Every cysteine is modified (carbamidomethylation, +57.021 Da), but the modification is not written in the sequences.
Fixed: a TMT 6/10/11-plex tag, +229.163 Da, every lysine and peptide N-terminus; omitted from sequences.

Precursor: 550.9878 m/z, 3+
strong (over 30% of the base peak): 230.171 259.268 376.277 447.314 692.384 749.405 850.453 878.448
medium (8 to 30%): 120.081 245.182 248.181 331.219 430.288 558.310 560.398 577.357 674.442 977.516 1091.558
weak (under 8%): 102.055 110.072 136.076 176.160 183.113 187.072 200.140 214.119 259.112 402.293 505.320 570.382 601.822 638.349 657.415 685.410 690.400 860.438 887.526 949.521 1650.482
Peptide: TVFN(+0.98)GEVNIAK - confident
Monoisotopic mass: 1649.9394 Da | Error: +1.3 ppm | Intensity explained: 74% | Taxon: Bacillus subtilis | Observed mass: 1649.942 Da | Order not shown by the fragments: none
Fragment ions: 878.448 [b6], 447.314 [y2], 376.277 [y1], 692.384 [b4], 749.405 [b5], 850.453 [a6], 230.171 [cleaved tag], 430.288 [b2], 674.442 [y4], 577.357 [b3], 560.398 [y3], 1091.558 [b8], 977.516 [b7], 331.219 [b1], 120.081 [imm(F)], 657.415 [y4-NH3], 102.055 [imm(E)], 214.119 [VN internal], 860.438 [b6-H2O], 402.293 [a2], 949.521 [a7], 187.072 [GE internal]

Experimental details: Organism(s): Bacillus subtilis PY79. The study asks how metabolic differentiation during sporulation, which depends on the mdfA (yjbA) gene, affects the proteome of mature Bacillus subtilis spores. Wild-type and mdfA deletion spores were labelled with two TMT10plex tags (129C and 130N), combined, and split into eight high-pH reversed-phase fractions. Recorded for this sample: strain: PY79; material: mature spores; extract: high pH reversed-phase peptide fraction; fraction: 4. The protease here was trypsin. For these measurements the instrument was Orbitrap Fusion.